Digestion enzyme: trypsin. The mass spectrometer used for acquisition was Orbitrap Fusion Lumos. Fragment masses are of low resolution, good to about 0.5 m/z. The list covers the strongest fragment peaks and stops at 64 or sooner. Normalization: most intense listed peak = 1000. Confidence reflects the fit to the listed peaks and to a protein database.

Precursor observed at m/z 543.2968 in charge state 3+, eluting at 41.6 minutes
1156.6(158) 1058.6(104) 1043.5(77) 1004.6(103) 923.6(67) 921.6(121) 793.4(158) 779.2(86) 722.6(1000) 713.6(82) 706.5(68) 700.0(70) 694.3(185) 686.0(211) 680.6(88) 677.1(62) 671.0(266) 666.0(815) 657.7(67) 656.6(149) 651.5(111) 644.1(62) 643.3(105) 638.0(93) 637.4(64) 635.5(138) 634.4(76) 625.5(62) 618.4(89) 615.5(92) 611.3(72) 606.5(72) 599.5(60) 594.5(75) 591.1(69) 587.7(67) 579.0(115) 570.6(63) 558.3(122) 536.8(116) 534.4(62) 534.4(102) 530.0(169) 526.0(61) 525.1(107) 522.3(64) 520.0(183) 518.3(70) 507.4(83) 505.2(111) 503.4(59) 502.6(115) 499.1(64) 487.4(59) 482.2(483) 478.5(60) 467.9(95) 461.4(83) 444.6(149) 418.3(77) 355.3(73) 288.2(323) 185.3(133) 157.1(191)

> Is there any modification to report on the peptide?
Yes, namely carbamidomethylation on C10.

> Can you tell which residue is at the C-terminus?
Arginine (R)

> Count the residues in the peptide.
It contains 14 residues.

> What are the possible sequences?
* ALLGSKHKVC(cam)MDLR (near certain)

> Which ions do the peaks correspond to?
y12^2 = 722.6, y11^2 = 666.0, y12^3 = 482.2, y2 = 288.2, b12^2 = 671.0, y1-H2O or a2 = 157.1, y5 = 694.3, y13^3 = 520.0, y8^2 = 530.0, y6 = 793.4, y11^3 = 444.6, b2 = 185.3, y7 = 921.6, y8 = 1058.6, y4 = 534.4, b9^2 = 467.9, y13^2 = 779.2, y7^2 = 461.4, y12-H2O^2 = 713.6, b8^2 = 418.3, b4 = 355.3, y10^2 = 637.4

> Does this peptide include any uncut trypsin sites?
The enzyme failed to cut after K6 and K8, giving a count of 2.

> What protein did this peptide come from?
Troponin I, fast skeletal muscle (TNNI2, A0ABM5F8N1), residues 147 to 160.

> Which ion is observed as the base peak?
The identity of the m/z 722.6 peak is y12^2: the last 12 residues (LGSKHKVCMDLR), charge 2+.

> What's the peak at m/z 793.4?
The signal at m/z 793.4 is annotated y6: the last 6 residues (VCMDLR), charge 1+.